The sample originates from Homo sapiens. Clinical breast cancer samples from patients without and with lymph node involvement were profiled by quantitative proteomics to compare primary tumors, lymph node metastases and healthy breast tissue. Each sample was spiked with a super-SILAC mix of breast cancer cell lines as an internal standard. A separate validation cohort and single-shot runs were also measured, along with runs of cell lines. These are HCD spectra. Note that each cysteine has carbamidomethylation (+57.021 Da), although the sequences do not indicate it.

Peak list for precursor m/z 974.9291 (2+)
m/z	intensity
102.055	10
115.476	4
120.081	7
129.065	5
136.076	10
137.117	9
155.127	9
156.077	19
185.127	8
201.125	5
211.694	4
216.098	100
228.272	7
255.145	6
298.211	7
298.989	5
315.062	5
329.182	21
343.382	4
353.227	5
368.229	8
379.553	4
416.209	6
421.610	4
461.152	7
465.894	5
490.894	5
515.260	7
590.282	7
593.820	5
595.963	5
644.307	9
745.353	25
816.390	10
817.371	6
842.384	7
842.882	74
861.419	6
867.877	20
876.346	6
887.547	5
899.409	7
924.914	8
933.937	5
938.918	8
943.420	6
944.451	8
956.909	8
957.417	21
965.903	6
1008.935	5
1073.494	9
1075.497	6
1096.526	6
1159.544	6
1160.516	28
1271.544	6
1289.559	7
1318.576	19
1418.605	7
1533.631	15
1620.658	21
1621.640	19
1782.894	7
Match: TNISDEESEQATEM(ox)LVH
Estimated confidence: 99%
Theoretical neutral mass: 1947.8368 Da; Share of listed intensity explained: 49%; Bond coverage: 15 of 16; Organism: Homo sapiens; Precursor neutral mass: 1947.844 Da; Order not fixed by the main ion series: T1-N2
Peaks accounted for:
- 156.077: y1
- 255.145: y2
- 368.229: y3
- 515.260: y4
- 644.307: y5
- 745.353: y6
- 816.390: y7
- 944.451: y8
- 1073.494: y9
- 1160.516: y10
- 1289.559: y11
- 1418.605: y12
- 1533.631: y13
- 1620.658: y14
- 216.098: b2
- 329.182: b3
- 416.209: b4
- 876.346: b8
- 1096.526: y10-CH4SO
- 1271.544: y11-H2O
- 965.903: prec-H2O 2+
- 201.125: IS internal
- 461.152: SDEE internal
- 102.055: imm. E